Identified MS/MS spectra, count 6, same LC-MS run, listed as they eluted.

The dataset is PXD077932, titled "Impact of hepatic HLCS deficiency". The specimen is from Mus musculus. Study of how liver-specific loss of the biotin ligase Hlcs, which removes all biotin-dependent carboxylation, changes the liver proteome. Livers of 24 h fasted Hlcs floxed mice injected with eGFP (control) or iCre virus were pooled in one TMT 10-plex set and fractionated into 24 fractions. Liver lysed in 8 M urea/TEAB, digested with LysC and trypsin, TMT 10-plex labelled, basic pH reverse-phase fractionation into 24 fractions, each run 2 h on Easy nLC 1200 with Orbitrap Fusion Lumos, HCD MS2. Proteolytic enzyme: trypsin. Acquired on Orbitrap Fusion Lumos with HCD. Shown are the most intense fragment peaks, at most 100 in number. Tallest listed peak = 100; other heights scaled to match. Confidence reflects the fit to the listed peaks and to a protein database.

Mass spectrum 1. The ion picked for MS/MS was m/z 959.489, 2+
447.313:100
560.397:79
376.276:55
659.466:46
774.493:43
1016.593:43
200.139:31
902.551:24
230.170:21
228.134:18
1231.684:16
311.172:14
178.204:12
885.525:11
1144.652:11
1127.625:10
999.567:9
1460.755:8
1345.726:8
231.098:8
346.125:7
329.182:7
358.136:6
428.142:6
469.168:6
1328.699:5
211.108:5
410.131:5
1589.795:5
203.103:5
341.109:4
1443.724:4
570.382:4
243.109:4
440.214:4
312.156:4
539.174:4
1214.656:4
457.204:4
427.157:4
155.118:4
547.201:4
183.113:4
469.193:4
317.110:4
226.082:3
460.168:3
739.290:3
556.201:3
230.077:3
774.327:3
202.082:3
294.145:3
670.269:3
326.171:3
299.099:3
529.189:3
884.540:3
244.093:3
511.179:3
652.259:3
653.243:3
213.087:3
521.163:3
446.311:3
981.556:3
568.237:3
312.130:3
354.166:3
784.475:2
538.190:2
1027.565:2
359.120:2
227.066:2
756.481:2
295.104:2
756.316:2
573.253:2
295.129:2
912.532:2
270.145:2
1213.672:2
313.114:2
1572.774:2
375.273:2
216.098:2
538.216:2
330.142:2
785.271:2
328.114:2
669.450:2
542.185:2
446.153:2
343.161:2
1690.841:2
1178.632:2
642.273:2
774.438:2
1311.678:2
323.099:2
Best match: NLTEDNSQNQDVIAK(+229.16) (prob. 99%)
Calculated mass: 1916.9642 Da
Bonds covered: 13 of 14
Order not fixed by the main ion series: N1-L2
Ions assigned: y(1) (376.276); y(2) (447.313); y(3) (560.397); y(4) (659.466); y(5) (774.493); y(6) (902.551); y(7) (1016.593); y(8) (1144.652); y(9) (1231.684); y(10) (1345.726); y(11) (1460.755); y(12) (1589.795); y(13) (1690.841); b(2) (228.134); b(3) (329.182); b(5) (573.253); b(7) (774.327); y(5)-H2O (756.481); y(6)-H2O (884.540); y(6)-NH3 (885.525); y(7)-NH3 (999.567); y(8)-NH3 (1127.625); y(9)-H2O (1213.672); y(9)-NH3 (1214.656); y(10)-NH3 (1328.699); y(11)-NH3 (1443.724); y(12)-NH3 (1572.774); b(2)-NH3 (211.108); b(3)-H2O (311.172); b(3)-NH3 (312.156); b(4)-H2O (440.214); b(6)-NH3 (670.269); b(7)-H2O (756.316); a(2) (200.139); internal NS (202.082); internal TE-CO (203.103); internal TE-H2O (213.087); internal SQ (216.098); internal DN (230.077); internal TE (231.098); internal QN (243.109); internal QD (244.093); internal DNS-H2O (299.099); internal NSQ-H2O (312.130); internal DNS (317.110); internal TED-H2O (328.114); internal NSQ (330.142); internal EDN-H2O (341.109); internal QDV (343.161); internal TED (346.125); internal NQD (358.136); internal EDN (359.120); internal EDNS (446.153); internal NQDV (457.204); internal TEDN (460.168); tag ion (230.170)

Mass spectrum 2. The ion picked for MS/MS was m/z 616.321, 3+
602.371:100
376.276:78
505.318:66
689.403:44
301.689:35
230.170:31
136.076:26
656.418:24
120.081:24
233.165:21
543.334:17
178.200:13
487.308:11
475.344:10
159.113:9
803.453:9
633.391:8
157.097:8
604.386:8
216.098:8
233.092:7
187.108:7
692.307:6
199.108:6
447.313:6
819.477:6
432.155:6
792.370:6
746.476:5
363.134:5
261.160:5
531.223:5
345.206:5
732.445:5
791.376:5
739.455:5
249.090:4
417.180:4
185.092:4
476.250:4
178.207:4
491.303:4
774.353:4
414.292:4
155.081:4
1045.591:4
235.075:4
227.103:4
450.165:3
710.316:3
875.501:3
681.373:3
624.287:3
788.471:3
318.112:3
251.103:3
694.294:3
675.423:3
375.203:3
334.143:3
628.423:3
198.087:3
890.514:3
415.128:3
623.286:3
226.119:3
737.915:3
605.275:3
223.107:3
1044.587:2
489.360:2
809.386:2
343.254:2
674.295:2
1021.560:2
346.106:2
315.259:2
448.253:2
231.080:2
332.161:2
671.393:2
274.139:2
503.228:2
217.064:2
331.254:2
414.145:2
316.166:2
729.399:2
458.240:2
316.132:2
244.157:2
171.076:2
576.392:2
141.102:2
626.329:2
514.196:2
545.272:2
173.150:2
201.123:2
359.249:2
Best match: FLNTM(+15.99)SVYSVSPEK(+229.16) (prob. 99%)
Calculated mass: 1845.9385 Da
Bonds covered: 12 of 13
Order not fixed by the main ion series: F1-L2
Ions assigned: y(1) (376.276); y(2) (505.318); y(3) (602.371); y(3)^2 (301.689); y(4) (689.403); y(4)^2 (345.206); y(5) (788.471); y(6) (875.501); b(2) (261.160); b(3) (375.203); b(4) (476.250); b(5) (623.286); b(6) (710.316); b(7) (809.386); y(1)-NH3 (359.249); y(2)-H2O (487.308); y(2)-H2O^2 (244.157); y(4)-H2O (671.393); b(4)-H2O (458.240); b(5)-H2O (605.275); b(6)-H2O (692.307); b(7)-H2O (791.376); a(2) (233.165); a(4) (448.253); internal SP-CO (157.097); internal SV-CO (159.113); internal SP (185.092); internal SV (187.108); internal NT-H2O (198.087); internal PE-CO (199.108); internal NT (216.098); internal M(+15.99)S-H2O (217.064); internal YS-CO (223.107); internal PE (227.103); internal TM(+15.99)-H2O (231.080); internal YS-H2O (233.092); internal M(+15.99)S (235.075); internal TM(+15.99) (249.090); internal YS (251.103); internal SVS (274.139); internal M(+15.99)SV-H2O (316.132); internal M(+15.99)SV (334.143); internal NTM(+15.99) (363.134); internal NTM(+15.99)S (450.165); immonium F (120.081); immonium Y (136.076); tag ion (230.170)

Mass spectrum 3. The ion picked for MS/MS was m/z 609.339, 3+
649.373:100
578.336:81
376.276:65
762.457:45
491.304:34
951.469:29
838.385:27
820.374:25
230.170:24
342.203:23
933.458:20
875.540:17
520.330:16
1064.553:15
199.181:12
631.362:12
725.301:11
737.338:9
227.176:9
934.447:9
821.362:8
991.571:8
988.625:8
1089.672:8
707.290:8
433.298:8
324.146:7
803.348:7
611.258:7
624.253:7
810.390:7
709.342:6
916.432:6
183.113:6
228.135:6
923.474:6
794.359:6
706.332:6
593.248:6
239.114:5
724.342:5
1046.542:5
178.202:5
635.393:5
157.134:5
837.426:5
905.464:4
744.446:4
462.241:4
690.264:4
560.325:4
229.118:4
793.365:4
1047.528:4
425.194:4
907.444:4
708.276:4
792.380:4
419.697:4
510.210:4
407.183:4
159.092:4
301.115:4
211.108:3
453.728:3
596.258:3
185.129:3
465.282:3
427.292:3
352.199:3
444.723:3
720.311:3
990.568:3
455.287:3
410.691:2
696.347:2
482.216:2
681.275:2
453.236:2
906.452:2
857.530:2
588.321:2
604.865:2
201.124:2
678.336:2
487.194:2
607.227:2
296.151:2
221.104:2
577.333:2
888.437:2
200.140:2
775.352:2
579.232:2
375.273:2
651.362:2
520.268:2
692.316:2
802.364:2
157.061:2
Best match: INGEWHTIILASDK(+229.16) (prob. 99%)
Calculated mass: 1824.9937 Da
Bonds covered: 9 of 13
Order not fixed by the main ion series: I1-N2, G3-H6
Ions assigned: y(1) (376.276); y(2) (491.304); y(3) (578.336); y(4) (649.373); y(5) (762.457); y(6) (875.540); y(7) (988.625); y(8) (1089.672); b(2) (228.135); b(6) (737.338); b(7) (838.385); b(7)^2 (419.697); b(8) (951.469); b(9) (1064.553); y(3)-H2O (560.325); y(4)-H2O (631.362); y(5)-H2O (744.446); y(6)-H2O (857.530); y(9)-H2O^2 (604.865); b(2)-NH3 (211.108); b(6)-NH3 (720.311); b(7)-H2O (820.374); b(7)-NH3 (821.362); b(7)-H2O^2 (410.691); b(8)-H2O (933.458); b(8)-NH3 (934.447); b(9)-H2O (1046.542); b(9)-NH3 (1047.528); a(2) (200.140); a(6) (709.342); a(7) (810.390); a(8) (923.474); internal LA-CO (157.134); internal LA (185.129); internal II-CO (199.181); internal HT-H2O (221.104); internal II (227.176); internal HT (239.114); internal WH-CO (296.151); internal NGE (301.115); internal WH (324.146); internal HTI (352.199); internal WHT-H2O (407.183); internal WHT (425.194); internal HTII (465.282); internal NGEW (487.194); internal GEWH (510.210); immonium W (159.092); tag ion (230.170)

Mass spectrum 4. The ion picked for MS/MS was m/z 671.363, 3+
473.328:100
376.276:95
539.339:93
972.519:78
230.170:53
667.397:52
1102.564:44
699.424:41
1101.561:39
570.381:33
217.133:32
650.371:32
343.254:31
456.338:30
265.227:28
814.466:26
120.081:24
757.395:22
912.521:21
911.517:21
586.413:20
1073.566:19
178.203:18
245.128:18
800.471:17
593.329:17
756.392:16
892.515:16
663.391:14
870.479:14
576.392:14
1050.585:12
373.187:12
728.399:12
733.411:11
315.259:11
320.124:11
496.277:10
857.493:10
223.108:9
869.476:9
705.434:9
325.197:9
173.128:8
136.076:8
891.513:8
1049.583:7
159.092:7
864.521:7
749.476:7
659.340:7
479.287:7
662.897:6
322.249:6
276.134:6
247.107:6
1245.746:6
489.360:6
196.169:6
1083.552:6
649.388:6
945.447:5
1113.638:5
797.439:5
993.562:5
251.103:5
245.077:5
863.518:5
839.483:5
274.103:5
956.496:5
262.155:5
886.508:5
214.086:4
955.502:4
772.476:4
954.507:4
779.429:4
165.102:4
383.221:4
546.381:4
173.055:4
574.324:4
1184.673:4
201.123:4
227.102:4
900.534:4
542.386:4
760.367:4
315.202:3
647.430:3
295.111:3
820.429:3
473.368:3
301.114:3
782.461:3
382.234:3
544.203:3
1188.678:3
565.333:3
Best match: (+229.16)-LLNETGDEPFQYK(+229.16) (prob. 99%)
Calculated mass: 2011.0668 Da
Bonds covered: 12 of 12
Specificity: one end was not made by the enzyme
Order not fixed by the main ion series: none
Ions assigned: y(1) (376.276); y(2) (539.339); y(3) (667.397); y(4) (814.466); y(5) (911.517); b(1) (343.254); b(2) (456.338); b(3) (570.381); b(4) (699.424); b(5) (800.471); b(6) (857.493); b(7) (972.519); b(8) (1101.561); y(3)-H2O (649.388); y(3)-NH3 (650.371); y(4)-NH3 (797.439); b(5)-H2O (782.461); b(6)-H2O (839.483); b(7)-H2O (954.507); b(8)-H2O (1083.552); a(1) (315.259); a(3) (542.386); a(5) (772.476); a(8) (1073.566); internal GD (173.055); internal PF-CO (217.133); internal EP (227.102); internal DE (245.077); internal PF (245.128); internal TGD (274.103); internal FQ (276.134); internal PFQ (373.187); immonium F (120.081); immonium Y (136.076); tag ion (230.170); y(5) iso1 (912.521); b(7)-H2O iso1 (955.502); b(8) iso1 (1102.564)

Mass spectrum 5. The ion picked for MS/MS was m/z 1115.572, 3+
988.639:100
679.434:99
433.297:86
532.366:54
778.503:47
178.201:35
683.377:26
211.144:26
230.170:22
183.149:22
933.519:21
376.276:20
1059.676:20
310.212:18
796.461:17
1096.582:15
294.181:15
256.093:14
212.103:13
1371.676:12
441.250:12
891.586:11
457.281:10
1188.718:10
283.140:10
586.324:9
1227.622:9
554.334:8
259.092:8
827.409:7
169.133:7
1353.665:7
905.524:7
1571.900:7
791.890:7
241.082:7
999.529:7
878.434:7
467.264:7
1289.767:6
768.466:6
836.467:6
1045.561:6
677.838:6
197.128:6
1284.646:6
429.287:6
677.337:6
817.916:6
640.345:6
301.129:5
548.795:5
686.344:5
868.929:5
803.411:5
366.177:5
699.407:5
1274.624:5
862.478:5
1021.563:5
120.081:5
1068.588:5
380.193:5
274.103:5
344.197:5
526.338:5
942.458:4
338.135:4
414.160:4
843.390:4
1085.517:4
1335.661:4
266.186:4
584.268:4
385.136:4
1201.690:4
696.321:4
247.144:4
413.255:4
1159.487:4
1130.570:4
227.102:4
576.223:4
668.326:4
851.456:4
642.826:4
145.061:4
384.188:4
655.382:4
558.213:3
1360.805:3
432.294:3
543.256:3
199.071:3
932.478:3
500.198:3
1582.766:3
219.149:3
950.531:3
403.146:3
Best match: GSEEPPVFLEIHYMGSPNATEAPLVFVGK(+229.16) (prob. 99%)
Calculated mass: 3343.7002 Da
Bonds covered: 20 of 28
Order not fixed by the main ion series: G1-S2, P6-V7, L9-E10, I11-H12, Y13-S16, P17-N18
Ions assigned: y(1) (376.276); y(2) (433.297); y(3) (532.366); y(4) (679.434); y(5) (778.503); y(6) (891.586); y(7) (988.639); y(8) (1059.676); y(9) (1188.718); y(10) (1289.767); y(11) (1360.805); y(13) (1571.900); b(2) (145.061); b(3) (274.103); b(4) (403.146); b(5) (500.198); b(7) (696.321); b(8) (843.390); b(10) (1085.517); b(12) (1335.661); b(12)^2 (668.326); b(3)-H2O (256.093); b(4)-H2O (385.136); internal PV-CO (169.133); internal PL-CO (183.149); internal PV (197.128); internal PL (211.144); internal PN (212.103); internal VF-CO (219.149); internal EP (227.102); internal EE-H2O (241.082); internal VF (247.144); internal EE (259.092); internal PNA (283.140); internal PPV (294.181); internal HY (301.129); internal PLV (310.212); internal PVF (344.197); internal EIH (380.193); internal PNAT (384.188); internal PPVF (441.250); internal PVFL (457.281); internal EIHY (543.256); internal PPVFL (554.334); internal PNATEA (584.268); internal PVFLE (586.324); internal PPVFLE (683.377); internal PVFLEI (699.407); immonium F (120.081); tag ion (230.170)

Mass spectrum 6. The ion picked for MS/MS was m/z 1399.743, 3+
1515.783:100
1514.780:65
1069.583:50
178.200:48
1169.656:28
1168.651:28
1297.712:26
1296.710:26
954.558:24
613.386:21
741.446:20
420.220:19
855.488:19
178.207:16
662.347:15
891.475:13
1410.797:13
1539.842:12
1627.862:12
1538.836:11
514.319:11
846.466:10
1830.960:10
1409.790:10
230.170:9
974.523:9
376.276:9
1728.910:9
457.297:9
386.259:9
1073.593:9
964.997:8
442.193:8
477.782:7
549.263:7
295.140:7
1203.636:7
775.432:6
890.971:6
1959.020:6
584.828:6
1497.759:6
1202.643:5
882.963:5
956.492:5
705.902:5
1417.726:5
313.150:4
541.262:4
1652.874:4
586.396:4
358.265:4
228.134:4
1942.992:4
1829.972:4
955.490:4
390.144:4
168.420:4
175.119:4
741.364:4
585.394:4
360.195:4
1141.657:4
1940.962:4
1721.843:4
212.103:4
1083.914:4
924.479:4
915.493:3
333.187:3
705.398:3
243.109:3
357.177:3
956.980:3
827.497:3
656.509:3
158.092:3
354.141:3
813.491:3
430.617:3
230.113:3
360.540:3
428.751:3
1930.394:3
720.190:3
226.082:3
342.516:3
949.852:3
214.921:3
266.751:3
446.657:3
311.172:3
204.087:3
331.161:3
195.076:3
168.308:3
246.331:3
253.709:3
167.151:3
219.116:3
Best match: (+229.16)-GVAGVQNVDVQLENQM(+15.99)VLVQTTLPSQEVQALLESTGR picked at isotope +1 (prob. 98%)
Calculated mass: 4195.1997 Da
Bonds covered: 28 of 36
Order not fixed by the main ion series: G1-V2, Q15-Q20, S25-Q26, T35-G36
Ions assigned: y(1) (175.119); y(3) (333.187); y(4) (420.220); y(5) (549.263); y(6) (662.347); y(7) (775.432); y(8) (846.466); y(9) (974.523); y(10) (1073.593); y(11) (1202.643); y(13) (1417.726); y(14) (1514.780); y(15) (1627.862); y(16) (1728.910); y(17) (1829.972); b(2) (386.259); b(3) (457.297); b(4) (514.319); b(5) (613.386); b(6) (741.446); b(7) (855.488); b(8) (954.558); b(9) (1069.583); b(10) (1168.651); b(11) (1296.710); b(12) (1409.790); b(13) (1538.836); b(14) (1652.874); y(1)-NH3 (158.092); y(14)-NH3 (1497.759); a(2) (358.265); a(5) (585.394); a(7) (827.497); internal QT-H2O (212.103); internal VQ (228.134); internal QT (230.113); internal QN (243.109); internal PSQ-H2O (295.140); internal PSQ (313.150); internal QTT (331.161); internal LEN (357.177); internal M(+15.99)VL (360.195); internal NQM(+15.99) (390.144); internal PSQE (442.193); internal PSQEV (541.262); tag ion (230.170); a(5) iso1 (586.396); b(10) iso1 (1169.656); y(11) iso1 (1203.636); b(11) iso1 (1297.712); b(12) iso1 (1410.797); y(14) iso1 (1515.783); b(13) iso1 (1539.842); y(17) iso1 (1830.960)